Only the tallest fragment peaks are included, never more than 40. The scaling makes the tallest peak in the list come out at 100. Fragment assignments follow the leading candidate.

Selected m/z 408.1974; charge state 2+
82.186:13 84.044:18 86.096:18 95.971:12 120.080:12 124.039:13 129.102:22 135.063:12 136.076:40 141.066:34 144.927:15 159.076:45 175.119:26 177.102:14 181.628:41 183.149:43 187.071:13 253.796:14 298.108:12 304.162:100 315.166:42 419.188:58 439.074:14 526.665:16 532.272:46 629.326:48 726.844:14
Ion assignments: y2 at 304.162, y3 at 419.188, y5 at 629.326, y4 at 532.272, a2 at 159.076, y5(2+) at 315.166, y1 at 175.119, imm. L/I at 86.096, imm. E-H2O at 84.044, b2 at 187.071
First choice: GEPIDER
Assignment confidence: 0.99
PTMs: none | Calculated mass: 814.3821 Da | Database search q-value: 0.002 | Cleavage: one end was not made by the enzyme | Residues whose order the peaks leave open: G1-E2

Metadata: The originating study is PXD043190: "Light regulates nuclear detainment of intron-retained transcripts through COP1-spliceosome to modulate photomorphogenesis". Material from Arabidopsis thaliana was analysed. Sample conditions: genotype: DCS2 overexpression (YFP tag); treatment: immunoprecipitation bait DCS2 (YFP tag). The proteins were cleaved with trypsin. These are HCD spectra acquired on Orbitrap Fusion.